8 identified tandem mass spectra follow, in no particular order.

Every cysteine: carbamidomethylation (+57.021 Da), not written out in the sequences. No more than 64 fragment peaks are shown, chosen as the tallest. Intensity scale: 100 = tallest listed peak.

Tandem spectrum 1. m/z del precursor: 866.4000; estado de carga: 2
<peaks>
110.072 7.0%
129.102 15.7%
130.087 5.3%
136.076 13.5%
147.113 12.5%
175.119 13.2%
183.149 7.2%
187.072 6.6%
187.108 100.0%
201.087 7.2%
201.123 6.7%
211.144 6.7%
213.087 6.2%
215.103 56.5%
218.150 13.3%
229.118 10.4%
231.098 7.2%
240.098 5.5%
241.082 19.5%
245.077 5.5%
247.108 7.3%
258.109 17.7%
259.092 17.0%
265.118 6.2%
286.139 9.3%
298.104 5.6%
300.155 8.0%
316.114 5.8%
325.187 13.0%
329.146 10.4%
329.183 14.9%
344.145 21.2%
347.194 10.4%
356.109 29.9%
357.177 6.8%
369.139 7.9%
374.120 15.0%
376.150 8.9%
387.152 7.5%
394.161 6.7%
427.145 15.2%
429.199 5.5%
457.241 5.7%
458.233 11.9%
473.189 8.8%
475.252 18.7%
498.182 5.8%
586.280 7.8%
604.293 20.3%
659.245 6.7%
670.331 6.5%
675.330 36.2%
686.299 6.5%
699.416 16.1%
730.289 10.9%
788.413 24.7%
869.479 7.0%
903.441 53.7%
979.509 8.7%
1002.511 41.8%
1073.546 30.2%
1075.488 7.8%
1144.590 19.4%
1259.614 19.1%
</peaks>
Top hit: DVEEDAAVDIAEQEAK (99%)
Fragment matches: 147.113 [y1], 218.150 [y2], 347.194 [y3], 475.252 [y4], 604.293 [y5], 675.330 [y6], 788.413 [y7], 903.441 [y8], 1002.511 [y9], 1073.546 [y10], 1144.590 [y11], 1259.614 [y12], 215.103 [b2], 344.145 [b3], 473.189 [b4], 730.289 [b7], 129.102 [y1-H2O], 130.087 [y1-NH3], 201.123 [y2-NH3], 329.183 [y3-H2O], 457.241 [y4-H2O], 586.280 [y5-H2O], 187.108 [a2], 187.072 [int DA], 201.087 [int AE], 229.118 [int VE], 231.098 [int EE-CO], 240.098 [int EQ-H2O], 241.082 [int EE-H2O], 245.077 [int ED], 258.109 [int EQ], 259.092 [int EE], 286.139 [int AVD], 298.104 [int EDA-H2O], 300.155 [int DIA], 316.114 [int EDA], 329.146 [int AEQ], 356.109 [int EED-H2O], 357.177 [int DAAV], 369.139 [int EQE-H2O], 374.120 [int EED], 387.152 [int EQE], 429.199 [int DIAE]

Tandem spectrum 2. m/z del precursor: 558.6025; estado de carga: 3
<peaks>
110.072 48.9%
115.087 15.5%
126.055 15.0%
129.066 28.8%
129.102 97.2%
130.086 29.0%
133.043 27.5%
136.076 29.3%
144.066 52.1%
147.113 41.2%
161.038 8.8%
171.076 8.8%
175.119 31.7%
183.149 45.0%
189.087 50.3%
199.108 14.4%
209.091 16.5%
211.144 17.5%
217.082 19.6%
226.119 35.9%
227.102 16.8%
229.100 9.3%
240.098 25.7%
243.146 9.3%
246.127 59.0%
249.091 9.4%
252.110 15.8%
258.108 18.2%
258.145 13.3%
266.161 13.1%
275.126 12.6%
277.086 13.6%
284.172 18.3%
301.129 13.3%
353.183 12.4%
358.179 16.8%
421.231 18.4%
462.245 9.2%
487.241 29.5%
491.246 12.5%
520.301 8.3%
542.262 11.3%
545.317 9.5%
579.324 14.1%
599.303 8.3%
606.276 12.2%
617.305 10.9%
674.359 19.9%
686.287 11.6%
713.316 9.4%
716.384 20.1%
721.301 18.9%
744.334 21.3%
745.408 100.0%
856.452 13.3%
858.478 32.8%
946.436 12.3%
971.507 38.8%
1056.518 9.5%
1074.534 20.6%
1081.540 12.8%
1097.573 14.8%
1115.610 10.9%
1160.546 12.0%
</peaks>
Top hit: DTPIM[Oxidation]EPEPQVHHK (99%)
Fragment matches: 147.113 [y1], 284.172 [y2], 421.231 [y3], 520.301 [y4], 745.408 [y6], 971.507 [y8], 217.082 [b2], 129.102 [y1-H2O], 130.086 [y1-NH3], 266.161 [y2-H2O], 542.262 [y9-NH3 2+], 189.087 [a2], 358.179 [int PIM[Oxidation]], 462.245 [int PQVH], 599.303 [int PQVHH], 713.316 [int PIM[Oxidation]EPE], 110.072 [imm. H]

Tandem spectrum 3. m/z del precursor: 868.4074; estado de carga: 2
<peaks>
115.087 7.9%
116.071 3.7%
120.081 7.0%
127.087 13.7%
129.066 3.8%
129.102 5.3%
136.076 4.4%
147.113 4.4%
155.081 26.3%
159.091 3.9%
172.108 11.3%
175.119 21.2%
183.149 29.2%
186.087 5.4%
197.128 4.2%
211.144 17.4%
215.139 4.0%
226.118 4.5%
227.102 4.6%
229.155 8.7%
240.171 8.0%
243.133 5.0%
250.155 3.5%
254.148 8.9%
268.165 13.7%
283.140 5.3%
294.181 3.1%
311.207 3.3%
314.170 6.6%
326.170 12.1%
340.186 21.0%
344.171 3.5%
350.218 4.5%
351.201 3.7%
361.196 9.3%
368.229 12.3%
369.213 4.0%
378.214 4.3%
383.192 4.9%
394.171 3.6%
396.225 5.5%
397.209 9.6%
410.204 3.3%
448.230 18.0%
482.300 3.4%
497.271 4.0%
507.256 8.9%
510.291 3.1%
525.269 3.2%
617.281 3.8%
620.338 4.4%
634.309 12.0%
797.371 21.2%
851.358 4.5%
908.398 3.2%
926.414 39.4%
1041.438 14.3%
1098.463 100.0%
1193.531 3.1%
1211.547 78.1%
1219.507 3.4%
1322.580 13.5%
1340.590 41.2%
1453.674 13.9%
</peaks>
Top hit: GAGPLELGDEYWSWR (99%)
Fragment matches: 175.119 [y1], 361.196 [y2], 448.230 [y3], 634.309 [y4], 797.371 [y5], 926.414 [y6], 1041.438 [y7], 1098.463 [y8], 1211.547 [y9], 1340.590 [y10], 1453.674 [y11], 129.066 [b2], 186.087 [b3], 283.140 [b4], 396.225 [b5], 525.269 [b6], 344.171 [y2-NH3], 617.281 [y4-NH3], 908.398 [y6-H2O], 1193.531 [y9-H2O], 1322.580 [y10-H2O], 378.214 [b5-H2O], 507.256 [b6-H2O], 620.338 [b7-H2O], 368.229 [a5], 497.271 [a6], 127.087 [int GP-CO], 155.081 [int GP], 183.149 [int PL-CO], 211.144 [int PL], 215.139 [int LE-CO], 226.118 [int AGP], 243.133 [int LE], 268.165 [int GPL], 340.186 [int PLE], 397.209 [int GPLE], 510.291 [int PLELG], 136.076 [imm. Y], 159.091 [imm. W]

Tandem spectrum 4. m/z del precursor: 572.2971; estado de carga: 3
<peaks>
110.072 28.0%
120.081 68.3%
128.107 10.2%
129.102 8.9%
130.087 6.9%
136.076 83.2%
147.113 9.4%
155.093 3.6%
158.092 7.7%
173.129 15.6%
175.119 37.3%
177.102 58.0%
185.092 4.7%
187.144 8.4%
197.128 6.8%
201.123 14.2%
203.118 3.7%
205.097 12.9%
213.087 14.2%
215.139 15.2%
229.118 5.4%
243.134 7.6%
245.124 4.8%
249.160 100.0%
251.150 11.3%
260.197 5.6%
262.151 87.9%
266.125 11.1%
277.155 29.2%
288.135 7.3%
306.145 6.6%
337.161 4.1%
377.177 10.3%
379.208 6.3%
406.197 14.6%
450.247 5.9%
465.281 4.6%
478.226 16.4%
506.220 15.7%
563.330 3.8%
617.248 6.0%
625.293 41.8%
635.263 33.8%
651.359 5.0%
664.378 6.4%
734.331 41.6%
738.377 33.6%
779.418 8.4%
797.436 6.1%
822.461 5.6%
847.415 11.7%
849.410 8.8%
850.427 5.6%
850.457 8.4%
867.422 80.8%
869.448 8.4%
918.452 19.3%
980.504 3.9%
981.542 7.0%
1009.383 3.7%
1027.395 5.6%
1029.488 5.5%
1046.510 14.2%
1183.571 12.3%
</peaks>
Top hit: GFTLLHQAIVEEDSR (99%)
Fragment matches: 175.119 [y1], 262.151 [y2], 377.177 [y3], 506.220 [y4], 635.263 [y5], 734.331 [y6], 847.415 [y7], 918.452 [y8], 1046.510 [y9], 1183.571 [y10], 205.097 [b2], 306.145 [b3], 797.436 [b7], 981.542 [b9], 158.092 [y1-NH3], 245.124 [y2-NH3], 617.248 [y5-H2O], 1029.488 [y9-NH3], 288.135 [b3-H2O], 651.359 [b6-H2O], 779.418 [b7-H2O], 850.457 [b8-H2O], 177.102 [a2], 187.144 [int TL-CO], 197.128 [int TL-H2O], 201.123 [int VE-CO], 215.139 [int TL], 229.118 [int VE], 251.150 [int LH], 266.125 [int HQ], 337.161 [int HQA], 379.208 [int LHQ], 450.247 [int LHQA], 465.281 [int TLLH], 110.072 [imm. H], 120.081 [imm. F]

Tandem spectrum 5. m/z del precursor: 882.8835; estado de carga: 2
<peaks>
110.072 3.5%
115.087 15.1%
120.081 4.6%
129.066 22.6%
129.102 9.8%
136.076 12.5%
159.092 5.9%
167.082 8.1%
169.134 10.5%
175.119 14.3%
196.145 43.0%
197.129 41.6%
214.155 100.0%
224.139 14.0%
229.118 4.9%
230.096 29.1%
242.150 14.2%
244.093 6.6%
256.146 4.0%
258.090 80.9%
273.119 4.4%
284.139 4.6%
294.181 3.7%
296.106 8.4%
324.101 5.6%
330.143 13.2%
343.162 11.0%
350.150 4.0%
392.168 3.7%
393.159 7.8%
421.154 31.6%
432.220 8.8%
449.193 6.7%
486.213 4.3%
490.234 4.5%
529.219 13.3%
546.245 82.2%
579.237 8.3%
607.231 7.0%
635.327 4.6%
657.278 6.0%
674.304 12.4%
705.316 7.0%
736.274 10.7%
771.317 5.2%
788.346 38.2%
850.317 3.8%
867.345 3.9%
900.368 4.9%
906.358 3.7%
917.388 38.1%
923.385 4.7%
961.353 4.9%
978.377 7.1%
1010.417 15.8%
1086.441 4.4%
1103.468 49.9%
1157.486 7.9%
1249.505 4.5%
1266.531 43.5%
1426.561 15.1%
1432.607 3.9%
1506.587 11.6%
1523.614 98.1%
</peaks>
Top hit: QIPCYWENQPGGCR (99%)
Fragment matches: 175.119 [y1], 392.168 [y3], 449.193 [y4], 546.245 [y5], 674.304 [y6], 788.346 [y7], 917.388 [y8], 1103.468 [y9], 1266.531 [y10], 1426.561 [y11], 1523.614 [y12], 242.150 [b2], 529.219 [y5-NH3], 657.278 [y6-NH3], 771.317 [y7-NH3], 900.368 [y8-NH3], 1086.441 [y9-NH3], 1249.505 [y10-NH3], 1506.587 [y12-NH3], 224.139 [b2-H2O], 214.155 [a2], 230.096 [int PC-CO], 244.093 [int EN], 258.090 [int PC], 296.106 [int CY-CO], 324.101 [int CY], 350.150 [int YW], 421.154 [int PCY], 607.231 [int PCYW], 736.274 [int PCYWE], 850.317 [int PCYWEN], 136.076 [imm. Y], 159.092 [imm. W]

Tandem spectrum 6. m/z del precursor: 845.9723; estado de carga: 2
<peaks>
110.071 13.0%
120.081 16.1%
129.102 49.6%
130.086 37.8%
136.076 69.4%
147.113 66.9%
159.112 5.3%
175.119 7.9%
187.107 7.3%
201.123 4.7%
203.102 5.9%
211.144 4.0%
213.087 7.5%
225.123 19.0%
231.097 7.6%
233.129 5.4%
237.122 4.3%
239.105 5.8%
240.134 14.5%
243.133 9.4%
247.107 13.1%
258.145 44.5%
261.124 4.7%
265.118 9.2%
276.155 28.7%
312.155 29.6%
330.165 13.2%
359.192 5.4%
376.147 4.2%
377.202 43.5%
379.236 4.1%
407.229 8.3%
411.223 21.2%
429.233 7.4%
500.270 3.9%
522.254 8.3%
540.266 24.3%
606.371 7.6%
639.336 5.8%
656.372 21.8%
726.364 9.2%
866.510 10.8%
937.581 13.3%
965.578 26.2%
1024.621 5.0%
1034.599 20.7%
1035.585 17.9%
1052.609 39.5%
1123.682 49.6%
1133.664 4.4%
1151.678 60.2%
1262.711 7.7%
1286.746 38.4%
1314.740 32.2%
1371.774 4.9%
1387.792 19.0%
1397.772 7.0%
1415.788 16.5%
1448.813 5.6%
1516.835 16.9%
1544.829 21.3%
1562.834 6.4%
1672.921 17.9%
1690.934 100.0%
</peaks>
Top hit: [Acetyl]-SLSVARPLVSVYTEK (99%)
Fragment matches: 147.113 [y1], 276.155 [y2], 377.202 [y3], 540.266 [y4], 639.336 [y5], 726.364 [y6], 1262.711 [y11], 1448.813 [y13], 243.133 [b2], 330.165 [b3], 429.233 [b4], 500.270 [b5], 656.372 [b6], 866.510 [b8], 965.578 [b9], 1052.609 [b10], 1151.678 [b11], 1314.740 [b12], 1415.788 [b13], 1544.829 [b14], 129.102 [y1-H2O], 130.086 [y1-NH3], 258.145 [y2-H2O], 359.192 [y3-H2O], 522.254 [y4-H2O], 225.123 [b2-H2O], 312.155 [b3-H2O], 411.223 [b4-H2O], 1034.599 [b10-H2O], 1133.664 [b11-H2O], 1397.772 [b13-H2O], 937.581 [a9], 1123.682 [a11], 1286.746 [a12], 1387.792 [a13], 1516.835 [a14], 1690.934 [precursor], 159.112 [int SV-CO], 187.107 [int SV], 201.123 [int LS], 203.102 [int TE-CO], 211.144 [int PL], 213.087 [int TE-H2O], 231.097 [int TE], 237.122 [int YT-CO], 247.107 [int YT-H2O], 265.118 [int YT], 136.076 [imm. Y]

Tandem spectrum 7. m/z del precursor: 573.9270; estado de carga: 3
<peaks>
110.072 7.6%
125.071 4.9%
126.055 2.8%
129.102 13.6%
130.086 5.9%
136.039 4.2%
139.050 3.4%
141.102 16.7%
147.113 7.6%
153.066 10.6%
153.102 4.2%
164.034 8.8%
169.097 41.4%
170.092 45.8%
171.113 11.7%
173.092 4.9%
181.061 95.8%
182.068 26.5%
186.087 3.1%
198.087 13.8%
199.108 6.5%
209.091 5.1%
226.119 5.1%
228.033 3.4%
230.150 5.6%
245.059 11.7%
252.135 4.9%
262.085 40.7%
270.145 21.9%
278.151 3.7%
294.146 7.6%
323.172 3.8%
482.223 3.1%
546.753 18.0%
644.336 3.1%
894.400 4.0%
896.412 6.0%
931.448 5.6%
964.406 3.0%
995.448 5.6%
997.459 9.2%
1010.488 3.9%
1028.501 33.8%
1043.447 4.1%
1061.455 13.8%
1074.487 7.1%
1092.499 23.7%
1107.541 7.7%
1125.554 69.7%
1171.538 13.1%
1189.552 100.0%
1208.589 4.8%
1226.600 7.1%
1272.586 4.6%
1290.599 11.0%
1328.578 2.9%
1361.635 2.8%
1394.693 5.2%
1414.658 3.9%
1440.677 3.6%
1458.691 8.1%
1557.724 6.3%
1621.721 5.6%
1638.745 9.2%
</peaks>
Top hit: NM[Oxidation]PATPPTADREEM[Oxidation]K (99%)
Fragment matches: 147.113 [y1], 294.146 [y2], 894.400 [y7], 995.448 [y8], 1092.499 [y9], 546.753 [y9 2+], 1189.552 [y10], 1290.599 [y11], 1361.635 [y12], 1458.691 [y13], 262.085 [b2], 129.102 [y1-H2O], 130.086 [y1-NH3], 230.150 [y2-CH4SO], 644.336 [y5-CH4SO], 931.448 [y8-CH4SO], 1028.501 [y9-CH4SO], 1074.487 [y9-H2O], 1125.554 [y10-CH4SO], 1171.538 [y10-H2O], 1226.600 [y11-CH4SO], 1272.586 [y11-H2O], 1394.693 [y13-CH4SO], 1440.677 [y13-H2O], 198.087 [b2-CH4SO], 245.059 [b2-NH3], 252.135 [int PAT-H2O], 270.145 [int PAT], 482.223 [int PPTAD]

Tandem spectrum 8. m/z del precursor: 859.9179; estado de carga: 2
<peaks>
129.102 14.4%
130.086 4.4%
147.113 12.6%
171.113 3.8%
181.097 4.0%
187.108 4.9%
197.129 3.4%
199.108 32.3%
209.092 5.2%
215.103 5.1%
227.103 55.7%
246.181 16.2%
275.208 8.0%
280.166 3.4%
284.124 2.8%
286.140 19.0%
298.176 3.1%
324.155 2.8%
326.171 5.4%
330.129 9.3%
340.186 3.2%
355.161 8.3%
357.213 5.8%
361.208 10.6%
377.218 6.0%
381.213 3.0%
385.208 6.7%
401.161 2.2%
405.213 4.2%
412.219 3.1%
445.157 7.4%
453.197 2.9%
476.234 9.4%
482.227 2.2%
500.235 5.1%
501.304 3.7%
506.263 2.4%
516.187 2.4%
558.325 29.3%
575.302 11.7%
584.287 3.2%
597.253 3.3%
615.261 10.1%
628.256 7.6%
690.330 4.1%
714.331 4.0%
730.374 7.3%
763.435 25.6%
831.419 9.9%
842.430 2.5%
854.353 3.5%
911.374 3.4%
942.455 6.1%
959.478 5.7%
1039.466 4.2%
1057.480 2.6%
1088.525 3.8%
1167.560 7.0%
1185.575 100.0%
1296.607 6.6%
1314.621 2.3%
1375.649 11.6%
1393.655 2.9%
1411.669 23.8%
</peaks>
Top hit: [Gln->pyro-Glu]-QPVPEPEQTGDGPEKK (99%)
Fragment matches: 147.113 [y1], 275.208 [y2], 501.304 [y4], 558.325 [y5], 730.374 [y7], 831.419 [y8], 959.478 [y9], 1088.525 [y10], 1185.575 [y11], 1314.621 [y12], 1411.669 [y13], 209.092 [b2], 405.213 [b4], 129.102 [y1-H2O], 130.086 [y1-NH3], 942.455 [y9-NH3], 1167.560 [y11-H2O], 584.287 [y11-H2O 2+], 1296.607 [y12-H2O], 1393.655 [y13-H2O], 181.097 [a2], 280.166 [a3], 377.218 [a4], 197.129 [int PV], 199.108 [int PE-CO], 227.103 [int PE], 284.124 [int GPE], 324.155 [int PEP], 326.171 [int VPE], 355.161 [int PEQ], 412.219 [int GPEK], 453.197 [int PEPE], 628.256 [int PEQTGD]

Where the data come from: The study covers Spodoptera frugiperda and Trichoplusia ni. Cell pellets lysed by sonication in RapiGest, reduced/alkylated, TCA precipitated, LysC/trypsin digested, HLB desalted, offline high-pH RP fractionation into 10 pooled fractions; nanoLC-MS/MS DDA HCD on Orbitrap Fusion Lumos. The peptides come from proteins digested with trypsin. Fragments with a clear isotope pattern were recalculated as singly charged ions.